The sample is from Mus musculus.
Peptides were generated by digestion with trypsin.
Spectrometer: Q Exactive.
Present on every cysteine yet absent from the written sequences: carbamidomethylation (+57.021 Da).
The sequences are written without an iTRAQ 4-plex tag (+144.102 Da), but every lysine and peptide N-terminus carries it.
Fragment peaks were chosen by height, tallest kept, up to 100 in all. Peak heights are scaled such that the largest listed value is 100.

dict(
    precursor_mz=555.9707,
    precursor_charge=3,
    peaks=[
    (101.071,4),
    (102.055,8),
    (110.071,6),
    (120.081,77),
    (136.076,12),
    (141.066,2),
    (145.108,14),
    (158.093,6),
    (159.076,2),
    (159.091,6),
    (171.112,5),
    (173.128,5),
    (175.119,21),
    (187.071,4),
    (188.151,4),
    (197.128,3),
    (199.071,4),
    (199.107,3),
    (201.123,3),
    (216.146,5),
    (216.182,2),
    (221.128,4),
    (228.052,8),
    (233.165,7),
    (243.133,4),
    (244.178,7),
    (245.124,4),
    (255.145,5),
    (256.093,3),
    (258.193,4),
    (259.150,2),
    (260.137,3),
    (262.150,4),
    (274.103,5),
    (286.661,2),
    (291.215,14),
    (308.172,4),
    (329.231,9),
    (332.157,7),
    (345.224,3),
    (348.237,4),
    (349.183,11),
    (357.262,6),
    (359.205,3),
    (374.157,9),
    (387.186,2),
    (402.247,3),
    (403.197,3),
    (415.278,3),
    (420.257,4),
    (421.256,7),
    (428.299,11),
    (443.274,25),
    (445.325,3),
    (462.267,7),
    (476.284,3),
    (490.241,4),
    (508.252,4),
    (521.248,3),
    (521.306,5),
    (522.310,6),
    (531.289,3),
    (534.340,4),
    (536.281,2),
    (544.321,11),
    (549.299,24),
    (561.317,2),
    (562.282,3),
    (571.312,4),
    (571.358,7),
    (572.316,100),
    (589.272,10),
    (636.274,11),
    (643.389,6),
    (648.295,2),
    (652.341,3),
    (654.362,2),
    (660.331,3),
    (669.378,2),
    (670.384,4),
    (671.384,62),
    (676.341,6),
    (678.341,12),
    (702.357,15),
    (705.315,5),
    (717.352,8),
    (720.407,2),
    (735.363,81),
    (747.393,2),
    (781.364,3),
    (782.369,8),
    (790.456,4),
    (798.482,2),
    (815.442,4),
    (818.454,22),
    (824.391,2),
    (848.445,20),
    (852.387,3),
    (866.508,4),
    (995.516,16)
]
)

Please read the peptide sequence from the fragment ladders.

The neutral mass of the precursor (m/z 555.9707, 3+) is 1664.890 Da.

y series read C-terminus first; origin at water plus a proton (19.018):
y1 175.119: +156.101 = R
y2 262.150: +87.031 = S
y3 349.183: +87.033 = S
y4 462.267: +113.084 = L/I
y5 549.299: +87.032 = S
y6 678.341: +129.042 = E
y7 735.363: +57.022 = G
y8 848.445: +113.082 = L/I
y9 995.516: +147.071 = F
Step from the final y ion to the whole peptide (MH+): 670.38 = a gap (residues unknown)

b ladder as read from the N-terminus, with a proton (1.007) as the base:
b1 216.146: +215.139 = A with the terminal +144.10
b2 329.231: +113.085 = L/I
b3 443.274: +114.043 = N
b4 572.316: +129.042 = E
b5 671.384: +99.068 = V
b6 818.454: +147.070 = F

The spectrum matches ALNEVFIGESLSSR, whose calculated mass is 1664.886 Da. These steps cannot tell L from I.

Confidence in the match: almost certain, 99%
Peak annotations:
175.119	y1
262.150	y2
349.183	y3
462.267	y4
549.299	y5
678.341	y6
735.363	y7
848.445	y8
995.516	y9
216.146	b1
329.231	b2
443.274	b3
572.316	b4
671.384	b5
818.454	b6
158.093	y1-17
245.124	y2-17
332.157	y3-17
531.289	y5-18
660.331	y6-18
717.352	y7-18
654.362	b5-17
188.151	a1
415.278	a3
544.321	a4
643.389	a5
790.456	a6
159.076	int GE-28
171.112	int IG
173.128	int SL-28
187.071	int GE
201.123	int SL
256.093	int GES-18
274.103	int GES
387.186	int IGES
102.055	immonium E
120.081	immonium F
145.108	intact tag